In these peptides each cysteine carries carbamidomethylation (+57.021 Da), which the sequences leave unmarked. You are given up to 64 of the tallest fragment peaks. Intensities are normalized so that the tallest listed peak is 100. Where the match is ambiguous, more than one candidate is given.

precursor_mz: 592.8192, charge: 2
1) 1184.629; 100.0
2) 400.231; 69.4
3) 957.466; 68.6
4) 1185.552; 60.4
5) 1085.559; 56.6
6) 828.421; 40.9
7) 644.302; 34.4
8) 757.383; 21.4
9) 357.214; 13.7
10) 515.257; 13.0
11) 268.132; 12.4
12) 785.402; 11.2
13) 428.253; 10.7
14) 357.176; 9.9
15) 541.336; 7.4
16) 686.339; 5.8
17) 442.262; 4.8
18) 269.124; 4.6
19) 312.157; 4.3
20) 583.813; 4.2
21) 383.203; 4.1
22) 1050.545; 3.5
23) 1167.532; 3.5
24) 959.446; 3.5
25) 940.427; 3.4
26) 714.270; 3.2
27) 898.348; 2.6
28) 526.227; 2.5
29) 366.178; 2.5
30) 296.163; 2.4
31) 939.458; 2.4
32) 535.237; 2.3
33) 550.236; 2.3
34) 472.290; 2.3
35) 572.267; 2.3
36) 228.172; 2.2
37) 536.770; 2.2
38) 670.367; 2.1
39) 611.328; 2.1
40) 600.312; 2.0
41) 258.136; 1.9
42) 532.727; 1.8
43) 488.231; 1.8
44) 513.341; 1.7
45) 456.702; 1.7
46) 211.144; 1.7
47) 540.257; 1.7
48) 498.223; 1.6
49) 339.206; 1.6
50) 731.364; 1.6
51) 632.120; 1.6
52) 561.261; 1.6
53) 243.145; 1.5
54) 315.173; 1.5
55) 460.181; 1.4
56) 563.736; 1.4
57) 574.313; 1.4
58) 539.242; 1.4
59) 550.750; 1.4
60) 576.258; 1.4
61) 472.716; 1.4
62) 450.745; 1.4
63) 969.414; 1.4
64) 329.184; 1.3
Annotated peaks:
- 400.23: y3 +PQR
- 515.26: y4 +D
- 644.30: y5 +E
- 757.38: y6 +I
- 828.42: y7 +A
- 957.47: y8 +E
- 1085.56: y9 +K
- 228.17: b2 +VK
- 357.21: b3 +E
- 428.25: b4 +A
- 541.34: b5 +I
- 785.40: b7 +ED
- 383.20: y3-NH3
- 939.46: y8-H2O
- 940.43: y8-NH3
- 211.14: b2-NH3
- 339.21: b3-H2O
- 513.34: a5
- 583.81: precursor-H2O(2+)
- 1184.63: precursor
- 329.18: internal KEA
First choice: VKEAIEDPQR, probability 50%; alternatively VKEALEDPQR, probability 50%
The I/L forms fit the peaks equally well.
Measured neutral mass: 1183.624 Da

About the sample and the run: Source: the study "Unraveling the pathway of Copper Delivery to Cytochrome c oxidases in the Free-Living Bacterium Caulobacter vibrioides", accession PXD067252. The sample is from Caulobacter vibrioides NA1000. Recorded for this sample: strain: NA1000; material: whole cells. Peptides were produced with trypsin as the protease. Acquisition was done on timsTOF Pro.